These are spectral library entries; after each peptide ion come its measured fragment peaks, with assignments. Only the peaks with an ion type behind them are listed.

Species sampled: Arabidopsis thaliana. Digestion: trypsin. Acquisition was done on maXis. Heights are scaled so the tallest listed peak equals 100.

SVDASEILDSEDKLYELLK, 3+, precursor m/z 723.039
991.003   100 [y17++]
789.933   20 [y13++]
933.490   13 [y16++]
302.134   11 [b3]
1465.763   10 [y12]
733.393   7 [y12++]
373.173   7 [b4]
1021.591   7 [y8]
1352.692   6 [y11]
854.453   5 [y14++]
Confidence in the match: secure